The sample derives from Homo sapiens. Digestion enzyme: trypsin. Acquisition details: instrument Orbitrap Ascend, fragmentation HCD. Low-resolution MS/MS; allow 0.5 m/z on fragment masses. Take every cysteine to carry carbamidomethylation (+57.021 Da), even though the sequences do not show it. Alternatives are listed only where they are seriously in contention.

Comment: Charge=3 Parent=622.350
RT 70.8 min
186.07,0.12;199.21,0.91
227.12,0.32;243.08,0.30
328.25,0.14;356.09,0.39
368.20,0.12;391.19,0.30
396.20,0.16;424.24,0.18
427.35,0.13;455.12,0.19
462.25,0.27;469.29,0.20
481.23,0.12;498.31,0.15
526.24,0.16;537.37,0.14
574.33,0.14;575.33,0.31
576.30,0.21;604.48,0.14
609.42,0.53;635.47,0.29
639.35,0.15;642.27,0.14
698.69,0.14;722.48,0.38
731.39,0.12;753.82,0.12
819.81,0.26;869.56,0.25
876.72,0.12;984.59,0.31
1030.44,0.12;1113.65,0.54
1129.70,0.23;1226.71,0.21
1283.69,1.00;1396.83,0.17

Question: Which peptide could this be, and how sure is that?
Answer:
  LLGGQIGLEDFIFAHVK(+8) | fairly confident

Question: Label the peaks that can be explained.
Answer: 391.19 is y3, 462.25 is y4, 609.42 is y5, 722.48 is y6, 869.56 is y7, 984.59 is y8, 1113.65 is y9, 1226.71 is y10, 1283.69 is y11, 642.27 is y11 2+, 1396.83 is y12, 698.69 is y12 2+, 819.81 is y15 2+, 876.72 is y16 2+, 227.12 is b2, 469.29 is b5, 639.35 is b7, 199.21 is a2

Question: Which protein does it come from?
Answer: PDZ domain-containing protein GIPC1 (GIPC1, O14908), residues 112 to 128; it is shared, with other genes numbering 1.